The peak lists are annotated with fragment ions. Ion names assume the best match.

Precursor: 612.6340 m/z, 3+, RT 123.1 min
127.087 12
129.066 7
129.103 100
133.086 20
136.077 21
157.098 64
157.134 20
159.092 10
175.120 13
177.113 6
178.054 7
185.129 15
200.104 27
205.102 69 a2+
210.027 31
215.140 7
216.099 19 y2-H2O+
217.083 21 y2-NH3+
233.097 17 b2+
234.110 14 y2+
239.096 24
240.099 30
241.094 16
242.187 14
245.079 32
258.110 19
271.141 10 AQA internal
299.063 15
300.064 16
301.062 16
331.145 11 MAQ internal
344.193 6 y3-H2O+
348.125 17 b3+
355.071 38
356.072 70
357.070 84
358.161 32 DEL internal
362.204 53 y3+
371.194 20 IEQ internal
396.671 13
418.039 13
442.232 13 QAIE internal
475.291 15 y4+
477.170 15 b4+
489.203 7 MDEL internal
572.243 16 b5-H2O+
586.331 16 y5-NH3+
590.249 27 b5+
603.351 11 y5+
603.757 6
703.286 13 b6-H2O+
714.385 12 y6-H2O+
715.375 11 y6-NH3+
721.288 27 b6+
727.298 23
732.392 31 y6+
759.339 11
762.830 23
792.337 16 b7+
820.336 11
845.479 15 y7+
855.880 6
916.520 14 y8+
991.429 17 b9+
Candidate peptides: {"TMDELMAQAIEQIKNT": "secure, 99%"}
Modified residues: none; Mass error: -0.2 ppm; Matched intensity: 40%; Bond coverage: 13 of 15; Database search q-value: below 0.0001; Precursor neutral mass: 1834.880 Da

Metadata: enzyme=trypsin. Source instrument: Q Exactive.